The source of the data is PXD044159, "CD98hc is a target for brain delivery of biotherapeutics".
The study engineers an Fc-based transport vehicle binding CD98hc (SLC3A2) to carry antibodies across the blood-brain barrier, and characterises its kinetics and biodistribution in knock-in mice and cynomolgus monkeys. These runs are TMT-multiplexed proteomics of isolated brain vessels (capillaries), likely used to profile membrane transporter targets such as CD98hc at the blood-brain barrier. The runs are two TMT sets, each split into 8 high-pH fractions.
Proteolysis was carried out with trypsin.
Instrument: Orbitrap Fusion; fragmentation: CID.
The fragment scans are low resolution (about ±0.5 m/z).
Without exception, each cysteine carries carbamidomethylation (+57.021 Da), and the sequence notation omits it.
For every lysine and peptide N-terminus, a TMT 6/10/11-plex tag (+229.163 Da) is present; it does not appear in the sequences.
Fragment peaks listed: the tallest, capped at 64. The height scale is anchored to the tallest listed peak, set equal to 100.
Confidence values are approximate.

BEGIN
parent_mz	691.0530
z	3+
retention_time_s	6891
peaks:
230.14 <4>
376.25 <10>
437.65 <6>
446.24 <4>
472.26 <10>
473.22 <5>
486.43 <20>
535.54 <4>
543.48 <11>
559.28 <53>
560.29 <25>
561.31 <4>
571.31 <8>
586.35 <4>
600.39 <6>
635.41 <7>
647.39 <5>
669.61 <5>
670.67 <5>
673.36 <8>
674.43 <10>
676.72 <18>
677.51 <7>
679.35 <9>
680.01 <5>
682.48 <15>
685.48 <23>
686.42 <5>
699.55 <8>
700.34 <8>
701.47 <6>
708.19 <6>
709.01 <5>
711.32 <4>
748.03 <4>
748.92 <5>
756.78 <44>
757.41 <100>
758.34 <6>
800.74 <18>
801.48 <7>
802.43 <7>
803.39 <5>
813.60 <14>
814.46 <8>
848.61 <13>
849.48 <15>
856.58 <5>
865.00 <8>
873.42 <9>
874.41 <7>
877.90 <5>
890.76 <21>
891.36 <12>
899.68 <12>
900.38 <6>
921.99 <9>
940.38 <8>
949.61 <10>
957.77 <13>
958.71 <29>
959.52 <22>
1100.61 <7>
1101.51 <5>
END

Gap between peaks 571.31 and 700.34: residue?
The spacing comes out at 129.03. That corresponds to glutamate (E), residue mass 129.04.

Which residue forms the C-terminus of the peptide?
R, that is, arginine.

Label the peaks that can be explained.
| m/z | ion |
|---|---|
| 446.24 | y4 |
| 559.28 | y5 +L |
| 674.43 | y6 +D |
| 802.43 | y7 +Q |
| 873.42 | y8 +A |
| 1100.61 | y10 +NL |
| 800.74 | y14^2 |
| 865.00 | y15^2 +E |
| 472.26 | b2 +LE |
| 571.31 | b3 +V |
| 700.34 | b4 +E |
| 486.43 | b6^2 +RD |
| 635.41 | b9^2 +NLA |
| 699.55 | b10^2 +Q |
| 756.78 | b11^2 +D |
| 813.60 | b12^2 +L |
| 899.68 | b14^2 +AT |
| 682.48 | b4-H2O |
| 543.48 | b7^2 or a3 |
| 560.29 | y5 isotope |
| 1101.51 | y10 isotope |

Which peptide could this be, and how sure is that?
LEVERDNLAQDLATVR
Estimated confidence: 0.99